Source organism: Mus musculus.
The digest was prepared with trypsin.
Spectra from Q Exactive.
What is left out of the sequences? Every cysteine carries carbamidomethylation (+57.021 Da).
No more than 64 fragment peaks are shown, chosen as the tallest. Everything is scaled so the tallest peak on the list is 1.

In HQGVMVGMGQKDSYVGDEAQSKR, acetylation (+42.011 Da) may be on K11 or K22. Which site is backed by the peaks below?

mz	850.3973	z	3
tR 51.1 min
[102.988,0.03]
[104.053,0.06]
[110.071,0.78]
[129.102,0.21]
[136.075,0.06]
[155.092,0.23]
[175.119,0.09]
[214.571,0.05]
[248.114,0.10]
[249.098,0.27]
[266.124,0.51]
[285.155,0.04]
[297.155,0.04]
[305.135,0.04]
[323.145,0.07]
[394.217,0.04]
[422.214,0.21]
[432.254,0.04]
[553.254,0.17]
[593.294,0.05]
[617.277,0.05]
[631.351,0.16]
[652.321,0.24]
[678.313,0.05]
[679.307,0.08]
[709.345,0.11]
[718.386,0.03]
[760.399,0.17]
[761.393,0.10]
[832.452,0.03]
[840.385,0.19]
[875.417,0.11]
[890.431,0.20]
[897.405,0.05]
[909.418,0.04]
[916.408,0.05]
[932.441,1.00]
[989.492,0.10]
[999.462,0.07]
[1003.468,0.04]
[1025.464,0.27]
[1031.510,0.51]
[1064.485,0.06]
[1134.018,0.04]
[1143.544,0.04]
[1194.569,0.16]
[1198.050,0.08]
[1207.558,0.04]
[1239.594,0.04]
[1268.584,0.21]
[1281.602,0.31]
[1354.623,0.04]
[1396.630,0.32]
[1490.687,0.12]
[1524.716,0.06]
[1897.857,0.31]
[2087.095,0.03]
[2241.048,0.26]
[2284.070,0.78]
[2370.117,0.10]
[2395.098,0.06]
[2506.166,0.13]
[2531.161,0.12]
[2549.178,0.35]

The ions y8+ at 932.441, y9+ at 1031.510 and y12+ at 1396.630 fit K22 and not K11. The modification is assigned to K22: HQGVMVGMGQKDSYVGDEAQSK[Acetyl]R.

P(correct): 0.99
Peaks accounted for:
  932.441 y8+
  110.071 imm. H
  2284.070 y21+
  266.124 b2+
  1031.510 y9+
  2549.178 precursor+
  1396.630 y12+
  1281.602 y11+
  1897.857 y17+
  249.098 b2-NH3+
  1025.464 b10+
  652.321 b6+
  1268.584 b12+
  422.214 b4+
  840.385 b8+
  760.399 y6+
  553.254 b5+
  631.351 y5+
  1194.569 y10+
  709.345 b7+
  875.417 y7+
  248.114 b2-H2O+
  175.119 y1+
  1198.050 y22-NH3++
  323.145 b3+
  136.075 imm. Y
  1524.716 y13+
  104.053 imm. M
  1064.485 y19++
  2395.098 y22-NH3+
  897.405 b9+
  678.313 b13++
  1134.018 y21-NH3++
  432.254 y3+
  305.135 b3-H2O+
  285.155 internal QGV
  394.217 a4+